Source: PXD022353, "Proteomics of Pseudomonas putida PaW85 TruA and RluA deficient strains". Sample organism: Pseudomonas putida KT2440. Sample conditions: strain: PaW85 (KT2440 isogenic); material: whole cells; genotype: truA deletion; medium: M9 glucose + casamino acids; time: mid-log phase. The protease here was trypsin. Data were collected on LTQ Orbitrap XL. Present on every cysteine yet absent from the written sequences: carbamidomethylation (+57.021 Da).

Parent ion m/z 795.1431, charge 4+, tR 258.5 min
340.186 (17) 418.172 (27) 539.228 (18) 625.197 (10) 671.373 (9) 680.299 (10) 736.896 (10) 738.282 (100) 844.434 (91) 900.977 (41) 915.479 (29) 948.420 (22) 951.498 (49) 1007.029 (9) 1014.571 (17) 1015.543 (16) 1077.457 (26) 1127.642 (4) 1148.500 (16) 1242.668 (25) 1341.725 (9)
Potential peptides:
1) CPDHDIPLEAQTISQMVDLVLERPEGSK	99%
Chemical formula: C135H221N37O47S2 | Theoretical neutral mass: 3176.5482 Da | Precursor error: -1.5 ppm | Explained intensity: 100% | Backbone bonds with an ion: 15 of 27 | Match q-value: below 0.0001 | Organism: Pseudomonas putida | Measured neutral mass: 3176.543 Da | Order not fixed by the main ion series: C1-D5, S14-Q15, L21-K28
What each peak is: 738.282 b6, 844.434 y15++, 951.498 y17++, 900.977 y16++, 915.479 y8, 418.172 b7++, 1077.457 b9, 1242.668 y11, 948.420 b8, 539.228 b9++, 340.186 int(PLE), 1014.571 y9, 1015.543 y18++, 1148.500 b10, 680.299 b12-H2O++, 736.896 y13++, 625.197 b5, 671.373 y12++, 1341.725 y12, 1007.029 y18-NH3++, 1127.642 y10